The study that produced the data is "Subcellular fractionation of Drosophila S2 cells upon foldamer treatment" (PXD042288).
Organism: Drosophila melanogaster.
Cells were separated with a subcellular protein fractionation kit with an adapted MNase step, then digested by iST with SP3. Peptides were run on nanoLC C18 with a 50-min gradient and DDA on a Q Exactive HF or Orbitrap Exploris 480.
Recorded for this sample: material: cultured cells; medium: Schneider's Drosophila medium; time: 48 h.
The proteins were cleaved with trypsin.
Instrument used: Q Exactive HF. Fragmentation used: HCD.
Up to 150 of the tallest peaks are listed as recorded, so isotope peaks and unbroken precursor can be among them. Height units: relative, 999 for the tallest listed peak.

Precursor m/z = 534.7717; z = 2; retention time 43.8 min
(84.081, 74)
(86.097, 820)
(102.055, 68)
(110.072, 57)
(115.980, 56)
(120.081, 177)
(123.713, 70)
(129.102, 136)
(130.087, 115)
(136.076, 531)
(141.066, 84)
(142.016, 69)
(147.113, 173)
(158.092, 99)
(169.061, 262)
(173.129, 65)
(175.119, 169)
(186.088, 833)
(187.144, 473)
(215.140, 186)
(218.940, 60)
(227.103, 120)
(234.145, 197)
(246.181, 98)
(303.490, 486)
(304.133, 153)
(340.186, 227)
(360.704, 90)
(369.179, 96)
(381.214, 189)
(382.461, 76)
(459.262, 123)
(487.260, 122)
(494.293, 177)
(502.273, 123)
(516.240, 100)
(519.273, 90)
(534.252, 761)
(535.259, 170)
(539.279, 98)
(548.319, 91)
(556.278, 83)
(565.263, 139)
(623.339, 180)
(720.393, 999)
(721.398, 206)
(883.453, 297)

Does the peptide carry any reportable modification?
No reportable modification.

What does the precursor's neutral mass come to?
1067.529 Da, i.e. (m/z − 1.00728) × 2.

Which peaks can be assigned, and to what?
y1 = 147.113, y2 = 234.145, y3 = 381.214, y4 = 494.293, y5 = 623.339, y6 = 720.393, y6(2+) = 360.704, y7 = 883.453, b2 = 186.088, y1-H2O = 129.102, y1-NH3 = 130.087, b2-NH3 = 169.061, a2 = 158.092, internal PE = 227.103, internal PEL = 340.186, imm K-NH3 = 84.081, imm L/I = 86.097, imm E = 102.055, imm F = 120.081, imm Y = 136.076, y6+i = 721.398

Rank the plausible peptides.
1. ANYPELFSK (near certain)

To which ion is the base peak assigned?
Identity of m/z 720.393: y6 - the last 6 residues (PELFSK), charge 1+.